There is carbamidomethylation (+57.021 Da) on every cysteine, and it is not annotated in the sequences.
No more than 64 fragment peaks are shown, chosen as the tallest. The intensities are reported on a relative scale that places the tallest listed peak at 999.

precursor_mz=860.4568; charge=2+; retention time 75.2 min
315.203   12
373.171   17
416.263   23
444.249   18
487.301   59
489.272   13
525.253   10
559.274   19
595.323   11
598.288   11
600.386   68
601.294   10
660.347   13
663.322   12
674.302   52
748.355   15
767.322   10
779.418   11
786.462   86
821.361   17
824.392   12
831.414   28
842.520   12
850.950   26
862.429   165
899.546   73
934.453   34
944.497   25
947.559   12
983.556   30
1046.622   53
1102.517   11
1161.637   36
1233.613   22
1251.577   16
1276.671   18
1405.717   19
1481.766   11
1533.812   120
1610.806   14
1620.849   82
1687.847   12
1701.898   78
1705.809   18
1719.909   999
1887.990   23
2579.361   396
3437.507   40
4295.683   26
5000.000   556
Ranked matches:
  VSKEDDFLWLAQLR [99%]
Chemical formula: C79H122N20O23; Mass error: -0.1 ppm; Cleavages seen: 11 of 13
Explained peaks:
- prec, 1719.909
- y12, 1533.812
- y6, 786.462
- y13, 1620.849
- y7, 899.546
- y5, 600.386
- y4, 487.301
- y8, 1046.622
- b6, 674.302
- y9, 1161.637
- b8, 934.453
- y3, 416.263
- b10, 1233.613
- b5, 559.274
- y11, 1405.717
- y10, 1276.671
- b4, 444.249
- internal KED, 373.171
- b7, 821.361
- b3, 315.203
- b9-H2O, 1102.517

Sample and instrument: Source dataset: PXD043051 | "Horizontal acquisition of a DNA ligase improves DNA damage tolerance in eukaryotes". Organism of origin: Adineta vaga. Recorded for this sample: material: whole animal soluble protein extract. The digestion used trypsin. Instrument for these spectra: timsTOF Pro.